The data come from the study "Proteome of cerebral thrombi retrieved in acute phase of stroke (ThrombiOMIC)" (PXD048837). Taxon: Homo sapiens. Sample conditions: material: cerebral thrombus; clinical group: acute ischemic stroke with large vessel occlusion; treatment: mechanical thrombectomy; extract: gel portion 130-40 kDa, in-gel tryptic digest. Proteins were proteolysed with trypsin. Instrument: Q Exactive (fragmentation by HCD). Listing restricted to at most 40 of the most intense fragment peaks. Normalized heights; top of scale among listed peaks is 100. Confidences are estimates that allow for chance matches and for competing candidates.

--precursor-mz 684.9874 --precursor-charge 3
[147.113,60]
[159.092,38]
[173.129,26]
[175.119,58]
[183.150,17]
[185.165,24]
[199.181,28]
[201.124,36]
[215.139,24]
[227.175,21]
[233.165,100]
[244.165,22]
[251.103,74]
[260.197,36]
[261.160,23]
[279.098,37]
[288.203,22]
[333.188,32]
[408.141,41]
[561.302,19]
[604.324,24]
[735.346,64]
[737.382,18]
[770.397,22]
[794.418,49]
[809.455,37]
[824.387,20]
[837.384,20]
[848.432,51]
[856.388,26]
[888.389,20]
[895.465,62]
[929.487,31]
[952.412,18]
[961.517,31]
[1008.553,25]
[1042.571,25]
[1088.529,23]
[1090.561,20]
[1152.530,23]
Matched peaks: y_1+ (147.113) | y_2+ (260.197) | y_6+ (837.384) | y_7+ (952.412) | y_9+ (1152.530) | b_2+ (261.160) | y_9-CH4SO+ (1088.529) | a_2+ (233.165) | imm W (159.092)
Possible sequences:
- LFQDM[Oxidation]LHSIDWM[Oxidation]DEIK 90%
Error: +3.5 ppm
Share of listed intensity explained: 25%
Protein: Spectrin beta chain, erythrocytic (SPTB, P11277)
Location: 533-548
Organism: Homo sapiens